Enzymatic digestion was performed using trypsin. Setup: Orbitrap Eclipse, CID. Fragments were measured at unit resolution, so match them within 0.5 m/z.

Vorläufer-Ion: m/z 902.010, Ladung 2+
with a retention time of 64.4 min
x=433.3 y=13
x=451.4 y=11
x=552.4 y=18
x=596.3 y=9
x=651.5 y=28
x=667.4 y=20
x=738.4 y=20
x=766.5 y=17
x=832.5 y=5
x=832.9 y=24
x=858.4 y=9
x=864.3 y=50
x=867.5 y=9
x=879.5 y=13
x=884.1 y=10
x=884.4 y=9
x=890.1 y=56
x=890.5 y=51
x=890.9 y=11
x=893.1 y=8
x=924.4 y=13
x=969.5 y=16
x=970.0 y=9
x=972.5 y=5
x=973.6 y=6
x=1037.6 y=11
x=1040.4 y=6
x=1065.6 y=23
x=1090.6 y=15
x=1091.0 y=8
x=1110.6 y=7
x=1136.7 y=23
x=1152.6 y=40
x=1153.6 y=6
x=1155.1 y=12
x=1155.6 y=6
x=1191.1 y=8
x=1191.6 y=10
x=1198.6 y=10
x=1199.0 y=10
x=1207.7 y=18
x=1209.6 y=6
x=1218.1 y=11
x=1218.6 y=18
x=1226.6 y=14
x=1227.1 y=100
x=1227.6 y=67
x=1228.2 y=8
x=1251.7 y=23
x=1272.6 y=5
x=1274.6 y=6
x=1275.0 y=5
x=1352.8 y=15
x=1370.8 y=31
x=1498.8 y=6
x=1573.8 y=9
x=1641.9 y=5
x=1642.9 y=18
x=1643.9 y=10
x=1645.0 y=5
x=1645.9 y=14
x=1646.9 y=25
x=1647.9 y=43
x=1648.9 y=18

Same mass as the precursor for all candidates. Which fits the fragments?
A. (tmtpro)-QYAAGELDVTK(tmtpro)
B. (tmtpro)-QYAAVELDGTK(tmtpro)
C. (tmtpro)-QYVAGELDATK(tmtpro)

The answer is A. Counting the matched b and y ions gives 18 for A, 12 for B and 12 for C.

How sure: high, 99%
Annotated peaks: 433.3 = b1; 451.4 = y1; 552.4 = y2; 596.3 = b2; 651.5 = y3; 667.4 = b3; 738.4 = b4; 766.5 = y4; 879.5 = y5; 893.1 = parent-H2O(2+); 924.4 = b6; 1037.6 = b7; 1065.6 = y7; 1136.7 = y8; 1152.6 = b8; 1153.6 = b8 iso1; 1207.7 = y9; 1251.7 = b9; 1352.8 = b10 or y10-H2O; 1370.8 = y10